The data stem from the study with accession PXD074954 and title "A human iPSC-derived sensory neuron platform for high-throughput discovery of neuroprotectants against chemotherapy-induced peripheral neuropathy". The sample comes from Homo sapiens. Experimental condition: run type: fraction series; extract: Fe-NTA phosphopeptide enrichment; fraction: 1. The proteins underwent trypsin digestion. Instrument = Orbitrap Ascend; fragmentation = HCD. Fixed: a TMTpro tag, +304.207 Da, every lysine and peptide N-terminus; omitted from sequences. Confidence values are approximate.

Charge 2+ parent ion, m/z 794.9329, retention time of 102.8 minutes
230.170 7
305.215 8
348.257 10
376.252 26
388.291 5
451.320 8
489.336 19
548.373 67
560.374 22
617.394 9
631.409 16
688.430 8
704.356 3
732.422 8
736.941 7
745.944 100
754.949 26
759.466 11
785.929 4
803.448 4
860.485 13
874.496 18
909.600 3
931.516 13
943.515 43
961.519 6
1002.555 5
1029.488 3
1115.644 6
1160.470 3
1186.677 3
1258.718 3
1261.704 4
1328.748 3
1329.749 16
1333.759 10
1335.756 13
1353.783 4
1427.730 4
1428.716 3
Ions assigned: 451.320 y1, 548.373 y2, 1029.488 y7, 376.252 b1, 489.336 b2, 560.374 b3, 631.409 b4, 688.430 b5, 759.466 b6, 874.496 b7, 617.394 y3-H3PO4, 732.422 y4-H3PO4, 860.485 y6-H3PO4, 931.516 y7-H3PO4, 1002.555 y8-H3PO4, 1115.644 y9-H3PO4, 943.515 b8-H3PO4, 348.257 a1, 745.944 parent-H3PO4++, 785.929 parent-H2O++, 305.215 whole tag
Candidates, best first: {"ALAAGADS(+79.97)PK": 0.99}
Precursor error: -0.4 ppm | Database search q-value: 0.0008 | From protein: TBC1 domain family member 10B (TBC1D10B, Q4KMP7) | Protein positions: 125-134 | Residues whose order the peaks leave open: none